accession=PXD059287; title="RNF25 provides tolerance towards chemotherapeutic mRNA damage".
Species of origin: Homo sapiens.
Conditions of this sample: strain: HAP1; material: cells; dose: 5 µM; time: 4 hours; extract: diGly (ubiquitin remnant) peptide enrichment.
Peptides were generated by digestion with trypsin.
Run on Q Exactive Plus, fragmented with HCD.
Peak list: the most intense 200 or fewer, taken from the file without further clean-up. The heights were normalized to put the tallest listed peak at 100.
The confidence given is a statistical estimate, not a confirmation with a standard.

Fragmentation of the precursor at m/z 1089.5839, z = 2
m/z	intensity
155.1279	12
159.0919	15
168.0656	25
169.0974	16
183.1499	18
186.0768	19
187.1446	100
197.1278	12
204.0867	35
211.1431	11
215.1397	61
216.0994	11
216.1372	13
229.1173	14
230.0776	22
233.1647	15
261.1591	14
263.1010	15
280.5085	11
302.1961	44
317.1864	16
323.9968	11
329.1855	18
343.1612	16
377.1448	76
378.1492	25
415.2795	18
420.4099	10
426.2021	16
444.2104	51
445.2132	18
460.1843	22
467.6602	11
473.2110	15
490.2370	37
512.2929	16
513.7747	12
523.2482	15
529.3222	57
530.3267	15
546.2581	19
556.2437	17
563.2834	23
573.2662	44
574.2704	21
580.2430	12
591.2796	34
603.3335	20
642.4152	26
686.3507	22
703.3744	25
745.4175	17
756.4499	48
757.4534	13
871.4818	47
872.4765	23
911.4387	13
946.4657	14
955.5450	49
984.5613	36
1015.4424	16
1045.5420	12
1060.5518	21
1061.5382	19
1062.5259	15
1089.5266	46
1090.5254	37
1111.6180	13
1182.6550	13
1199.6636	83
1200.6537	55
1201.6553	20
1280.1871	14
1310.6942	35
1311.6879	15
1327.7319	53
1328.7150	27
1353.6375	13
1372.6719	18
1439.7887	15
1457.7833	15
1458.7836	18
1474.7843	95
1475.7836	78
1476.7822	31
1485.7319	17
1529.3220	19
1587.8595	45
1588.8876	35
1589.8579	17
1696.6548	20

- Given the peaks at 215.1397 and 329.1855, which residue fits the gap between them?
  Gap 114.0458: asparagine (N), residue mass 114.0429.

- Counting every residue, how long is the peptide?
  Number of residues: 18.

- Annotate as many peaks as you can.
  y1 (155.1279) | a2 (187.1446) | b2-H2O (197.1278) | b2 (215.1397) | int QS (216.0994) | int ID (229.1173) | int ND (230.0776) | int FL-CO (233.1647) | int FL (261.1591) | y2 (302.1961) | b3 (329.1855) | int IND (343.1612) | int NDF (377.1448) | int NDF 13C (378.1492) | y3 (415.2795) | b4-H2O (426.2021) | b4 (444.2104) | b4 13C (445.2132) | y4-NH3 (512.2929) | y4 (529.3222) | y4 13C (530.3267) | a5 (563.2834) | b5-H2O (573.2662) | b5-H2O 13C (574.2704) | b5 (591.2796) | y5 (642.4152) | b6-H2O (686.3507) | y6 (756.4499) | y6 13C (757.4534) | y7 (871.4818) | y8 (984.5613) | y10 (1199.6636) | y11-NH3 (1310.6942) | y11-NH3 13C (1311.6879) | y11 (1327.7319) | y12 (1474.7843) | y12 13C (1475.7836) | y12 13C2 (1476.7822) | y13 (1587.8595)

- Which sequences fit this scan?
  TINDFLFQSQIDNINLFK(+8) (prob. 90%)

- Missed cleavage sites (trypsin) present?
  No, none.

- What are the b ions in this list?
  b2, b3, b4 and b5.

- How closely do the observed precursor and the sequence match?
  A theoretical m/z of 1089.5697 puts the error at +13.0 ppm.